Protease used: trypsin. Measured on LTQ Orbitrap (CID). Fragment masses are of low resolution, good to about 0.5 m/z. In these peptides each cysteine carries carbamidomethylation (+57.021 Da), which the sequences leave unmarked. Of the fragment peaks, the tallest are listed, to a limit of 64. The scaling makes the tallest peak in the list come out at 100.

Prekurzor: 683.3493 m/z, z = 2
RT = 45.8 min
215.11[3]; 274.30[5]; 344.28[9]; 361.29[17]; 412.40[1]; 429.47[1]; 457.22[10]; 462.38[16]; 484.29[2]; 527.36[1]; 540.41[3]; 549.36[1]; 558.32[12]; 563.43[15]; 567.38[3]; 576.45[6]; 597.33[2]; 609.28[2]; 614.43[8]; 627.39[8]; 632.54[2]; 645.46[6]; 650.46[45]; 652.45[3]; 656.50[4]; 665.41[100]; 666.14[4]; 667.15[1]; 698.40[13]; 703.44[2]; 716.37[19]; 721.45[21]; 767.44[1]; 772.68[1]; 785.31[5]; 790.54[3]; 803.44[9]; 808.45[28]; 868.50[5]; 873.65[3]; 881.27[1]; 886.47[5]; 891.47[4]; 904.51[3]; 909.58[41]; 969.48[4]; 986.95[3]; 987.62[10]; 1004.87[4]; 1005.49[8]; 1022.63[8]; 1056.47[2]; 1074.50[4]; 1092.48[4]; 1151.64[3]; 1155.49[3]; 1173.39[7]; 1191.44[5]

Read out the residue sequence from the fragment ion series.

The precursor ion (m/z 683.3493, charge 2+) has a neutral mass of 1364.684 Da.

y ions, from the C-terminus, starting at water plus a proton (19.018):
y2 274.30: +255.28 = a gap consistent with R + V
y3 361.29: +86.99 = S
y4 462.38: +101.09 = T
y5 563.43: +101.05 = T
y6 650.46: +87.03 = S
y7 721.45: +70.99 = A
y8 808.45: +87.00 = S
y9 909.58: +101.13 = T
y10 1022.63: +113.05 = L/I
y11 1151.64: +129.01 = E
MH+ minus the last y ion: 214.05 = a gap consistent with D + V, or L/I + T

With a proton (1.007) as the starting point, the b ladder from the N-terminus reads:
b2 215.11: +214.10 = a gap consistent with D + V, or L/I + T
b4 457.22: +242.11 = a gap consistent with E + L/I, or K/Q + N
b5 558.32: +101.10 = T
b6 645.46: +87.14 = S
b7 716.37: +70.91 = A
b8 803.44: +87.07 = S
b9 904.51: +101.07 = T
b10 1005.49: +100.98 = T
b11 1092.48: +86.99 = S
From the final b ion to the whole peptide (MH+ minus water): 255.20 = a gap consistent with R + V

That gives [214.10 Da]ELTSASTTS[255.28 Da]; these steps do not settle the rest. Read L as L or I.

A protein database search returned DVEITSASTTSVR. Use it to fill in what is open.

The gap of 214.10 is DV, calculated 214.095.
The gap of 255.28 is VR, calculated 255.170.
Whole peptide: calculated 1364.678 Da, measured 1364.684.

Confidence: 0.99
Matched peaks: b2 215.11, y2 274.30, b3 or y3-NH3 344.28, y3 361.29, b4 457.22, y4 462.38, b5-H2O 540.41, b5 558.32, y5 563.43, y11-H2O 2+ 567.38, y11 2+ 576.45, b6-H2O 627.39, b6 645.46, y6 650.46, b7-H2O 698.40, y7-H2O 703.44, b7 716.37, y7 721.45, b8-H2O 785.31, y8-H2O 790.54, b8 803.44, y8 808.45, b9-H2O 886.47, y9-H2O 891.47, b9 904.51, y9 909.58, b10-H2O 987.62, b10 1005.49, y10 1022.63, b11-H2O 1074.50, b11 1092.48, y11 1151.64